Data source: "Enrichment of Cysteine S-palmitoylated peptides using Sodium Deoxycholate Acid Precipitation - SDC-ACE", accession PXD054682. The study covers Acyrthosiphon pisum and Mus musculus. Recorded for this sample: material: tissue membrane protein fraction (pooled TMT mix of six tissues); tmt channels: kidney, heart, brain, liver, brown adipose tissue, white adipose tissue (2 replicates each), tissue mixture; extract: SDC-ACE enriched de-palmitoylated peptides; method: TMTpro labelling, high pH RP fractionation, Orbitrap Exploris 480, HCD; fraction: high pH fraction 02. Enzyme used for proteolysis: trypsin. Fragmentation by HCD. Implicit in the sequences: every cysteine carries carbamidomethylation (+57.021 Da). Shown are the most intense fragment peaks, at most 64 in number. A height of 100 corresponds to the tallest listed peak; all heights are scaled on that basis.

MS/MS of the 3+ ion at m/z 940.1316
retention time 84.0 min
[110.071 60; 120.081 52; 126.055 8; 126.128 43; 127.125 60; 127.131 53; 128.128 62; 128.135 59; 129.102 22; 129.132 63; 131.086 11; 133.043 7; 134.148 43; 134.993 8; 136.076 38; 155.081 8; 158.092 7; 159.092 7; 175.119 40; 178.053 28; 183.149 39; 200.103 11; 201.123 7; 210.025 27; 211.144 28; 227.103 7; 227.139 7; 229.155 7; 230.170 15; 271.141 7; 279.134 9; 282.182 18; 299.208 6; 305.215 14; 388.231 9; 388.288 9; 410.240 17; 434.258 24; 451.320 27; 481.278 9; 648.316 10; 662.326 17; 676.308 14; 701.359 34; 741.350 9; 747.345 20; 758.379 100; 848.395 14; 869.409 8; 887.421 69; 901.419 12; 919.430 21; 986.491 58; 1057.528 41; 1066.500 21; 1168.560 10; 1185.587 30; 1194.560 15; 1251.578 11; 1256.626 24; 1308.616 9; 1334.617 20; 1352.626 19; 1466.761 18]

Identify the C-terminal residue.
Arginine, R.

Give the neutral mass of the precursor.
From (m/z − 1.00728) × 3 we get 2817.373 Da.

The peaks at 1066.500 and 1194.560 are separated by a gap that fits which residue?
Gap 128.060: glutamine (Q), residue mass 128.059.

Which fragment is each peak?
y1 +R 175.12
y3 +NV 388.23
y6 +PSE 701.36
y7 +G 758.38
y8 +E 887.42
y9 +V 986.49
y10 +A 1057.53
y11 +Q 1185.59
y12 +A 1256.63
y14 +PL 1466.76
b5 676.31
b6 +A 747.35
b7 +T 848.40
b8 +A 919.43
b9 +F 1066.50
b10 +Q 1194.56
b11 +G 1251.58
b12 +T 1352.63
y1-NH3 158.09
y7-NH3 741.35
y8-H2O 869.41
y11-NH3 1168.56
b8-H2O 901.42
b12-H2O 1334.62
a5 648.32
GP internal 155.08
PL-CO internal 183.15
AQ internal 200.10
PL internal 211.14
AQA internal 271.14
PLA internal 282.18
PLAQ internal 410.24
PLAQA internal 481.28
H immonium 110.07
F immonium 120.08
Y immonium 136.08

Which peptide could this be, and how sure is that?
FDYLHATAFQGTPLAQAVEGPSENVR
Estimated confidence: 0.99
Alternatives: nothing close

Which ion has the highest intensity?
The signal at m/z 758.379 corresponds to y7, namely the last 7 residues (GPSENVR), charge 1+.